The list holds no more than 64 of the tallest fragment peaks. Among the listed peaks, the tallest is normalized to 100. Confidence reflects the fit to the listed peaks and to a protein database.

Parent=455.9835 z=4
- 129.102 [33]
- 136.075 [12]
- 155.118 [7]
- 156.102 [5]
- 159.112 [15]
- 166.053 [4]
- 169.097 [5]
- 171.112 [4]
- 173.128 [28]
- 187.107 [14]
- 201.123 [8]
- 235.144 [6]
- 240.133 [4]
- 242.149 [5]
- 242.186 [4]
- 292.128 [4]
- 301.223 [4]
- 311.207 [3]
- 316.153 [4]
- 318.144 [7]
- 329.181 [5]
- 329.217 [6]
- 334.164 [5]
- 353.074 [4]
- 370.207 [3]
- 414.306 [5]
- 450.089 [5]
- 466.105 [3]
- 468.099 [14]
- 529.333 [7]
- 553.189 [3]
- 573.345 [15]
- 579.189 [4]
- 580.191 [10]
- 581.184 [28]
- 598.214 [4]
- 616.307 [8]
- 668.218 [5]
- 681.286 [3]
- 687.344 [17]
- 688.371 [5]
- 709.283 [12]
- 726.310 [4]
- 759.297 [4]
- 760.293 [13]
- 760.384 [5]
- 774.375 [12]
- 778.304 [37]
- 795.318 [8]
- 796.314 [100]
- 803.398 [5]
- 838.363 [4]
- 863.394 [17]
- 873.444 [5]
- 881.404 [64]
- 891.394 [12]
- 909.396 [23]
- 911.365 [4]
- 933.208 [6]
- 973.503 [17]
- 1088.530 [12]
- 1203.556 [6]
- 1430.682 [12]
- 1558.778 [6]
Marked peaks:
  573.345 y4
  688.371 y5
  803.398 y6
  973.503 y8
  1088.530 y9
  1203.556 y10
  1430.682 y12
  1558.778 y13
  235.144 a2
  136.075 imm(Y)
Proposed peptide: YVKNLDDGIDDERLR
Match probability: 90%
Modified residues: none | Chemical formula: C77H125N23O28 | Calculated monoisotopic mass: 1819.9064 Da | Error: -0.8 ppm | Cleavages seen: 8 of 14 | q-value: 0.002 | Measured neutral mass: 1819.905 Da | Order not fixed by the main ion series: Y1-V2, N4-L5, G8-I9, E12-R15

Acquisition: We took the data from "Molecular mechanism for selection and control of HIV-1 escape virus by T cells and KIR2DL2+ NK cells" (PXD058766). Species in the dataset: Homo sapiens and Human immunodeficiency virus 1. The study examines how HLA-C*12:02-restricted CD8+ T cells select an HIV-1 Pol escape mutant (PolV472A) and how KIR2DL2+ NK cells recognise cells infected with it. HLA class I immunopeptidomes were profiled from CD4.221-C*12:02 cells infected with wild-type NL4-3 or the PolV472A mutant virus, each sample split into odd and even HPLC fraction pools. Conditions of this sample: strain: CD4.221-C*12:02; material: B lymphoblastoid cells; treatment: HIV-1 NL4-3 infection; genotype: virus wild type; time: 3 days post infection; extract: HLA class I peptides (W6/32 immunoprecipitation); fraction: even fraction pool. These are peptides measured without any protease digest. For these measurements the instrument was Q Exactive HF.